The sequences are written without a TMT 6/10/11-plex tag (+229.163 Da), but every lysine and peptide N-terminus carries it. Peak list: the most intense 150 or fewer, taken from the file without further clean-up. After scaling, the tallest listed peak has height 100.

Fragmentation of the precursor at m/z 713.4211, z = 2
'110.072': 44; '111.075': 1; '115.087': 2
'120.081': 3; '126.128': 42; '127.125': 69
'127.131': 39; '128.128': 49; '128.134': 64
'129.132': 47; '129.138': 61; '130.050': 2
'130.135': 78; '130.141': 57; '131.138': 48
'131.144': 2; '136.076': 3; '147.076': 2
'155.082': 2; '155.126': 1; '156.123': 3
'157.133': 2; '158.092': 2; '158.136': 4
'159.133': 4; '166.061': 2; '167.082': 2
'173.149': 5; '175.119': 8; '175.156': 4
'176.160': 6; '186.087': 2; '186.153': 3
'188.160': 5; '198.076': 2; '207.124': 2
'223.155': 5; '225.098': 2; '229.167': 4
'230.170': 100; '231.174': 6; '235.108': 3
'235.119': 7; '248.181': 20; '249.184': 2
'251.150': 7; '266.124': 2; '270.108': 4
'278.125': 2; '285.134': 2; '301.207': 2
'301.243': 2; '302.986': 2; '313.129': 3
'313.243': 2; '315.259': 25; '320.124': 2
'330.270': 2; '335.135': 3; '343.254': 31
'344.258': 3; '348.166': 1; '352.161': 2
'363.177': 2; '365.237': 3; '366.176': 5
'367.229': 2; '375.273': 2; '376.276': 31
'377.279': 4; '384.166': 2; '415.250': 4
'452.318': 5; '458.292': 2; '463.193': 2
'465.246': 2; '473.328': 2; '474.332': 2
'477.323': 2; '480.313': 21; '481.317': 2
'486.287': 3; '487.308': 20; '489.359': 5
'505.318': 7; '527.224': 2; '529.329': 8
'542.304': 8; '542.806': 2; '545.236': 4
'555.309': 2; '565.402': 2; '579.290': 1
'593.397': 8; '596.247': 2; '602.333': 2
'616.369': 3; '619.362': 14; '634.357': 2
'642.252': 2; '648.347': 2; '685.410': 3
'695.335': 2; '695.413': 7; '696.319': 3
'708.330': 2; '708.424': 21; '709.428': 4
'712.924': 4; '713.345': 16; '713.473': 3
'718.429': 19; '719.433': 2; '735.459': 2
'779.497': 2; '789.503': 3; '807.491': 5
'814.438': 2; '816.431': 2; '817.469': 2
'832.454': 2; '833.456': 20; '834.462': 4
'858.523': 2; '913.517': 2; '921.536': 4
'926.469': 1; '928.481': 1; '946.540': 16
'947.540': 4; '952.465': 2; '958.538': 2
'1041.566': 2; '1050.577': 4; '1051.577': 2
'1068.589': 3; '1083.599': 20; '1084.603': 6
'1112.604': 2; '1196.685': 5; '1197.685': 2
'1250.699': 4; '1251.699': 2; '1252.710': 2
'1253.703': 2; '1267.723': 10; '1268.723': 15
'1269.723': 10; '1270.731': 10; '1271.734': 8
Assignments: 376.276: y1, 505.318: y2, 619.362: y3, 718.429: y4, 833.456: y5, 946.540: y6, 1083.599: y7, 542.304: y7²⁺, 343.254: b1, 480.313: b2, 593.397: b3, 708.424: b4, 807.491: b5, 921.536: b6, 1050.577: b7, 487.308: y2-H2O, 602.333: y3-NH3, 816.431: y5-NH3, 315.259: a1, 452.318: a2, 565.402: a3, 779.497: a5, 223.155: internal-HL-CO, 251.150: internal-HL, 366.176: internal-HLD, 465.246: internal-HLDV, 110.072: imm. H, 230.170: cleaved tag, 126.128: tag reporter, 127.125: tag reporter, 127.131: tag reporter, 128.128: tag reporter, 128.134: tag reporter, 129.132: tag reporter, 129.138: tag reporter, 130.135: tag reporter, 130.141: tag reporter, 131.138: tag reporter, 131.144: tag reporter, 111.075: imm. H iso1, 231.174: cleaved tag iso1, 344.258: b1 iso1, 377.279: y1 iso1, 481.317: b2 iso1, 542.806: y7²⁺ iso1, 709.428: b4 iso1, 719.433: y4 iso1, 834.462: y5 iso1, 947.540: y6 iso1, 1051.577: b7 iso1, 1084.603: y7 iso1
Putative peptide: IHLDVNEK 99%
Calculated monoisotopic mass: 1424.8393 Da | Mass error: -8.2 ppm | Intensity explained: 76% | Protein: Protein phosphatase 1 regulatory subunit 3A (PPP1R3A, A0A5F5Q4B8) | Protein positions: 551-558 | Neutral mass: 1424.828 Da

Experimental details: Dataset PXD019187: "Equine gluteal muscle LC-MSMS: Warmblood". This one is from Equus caballus. Experimental condition: strain: Warmblood; material: gluteus medius muscle; mixed groups: myofibrillar myopathy and control horses in one TMT10 set; extract: RIPA buffer protein extract, tryptic peptides. Protein digestion was performed with trypsin. Spectrometer: Q Exactive HF.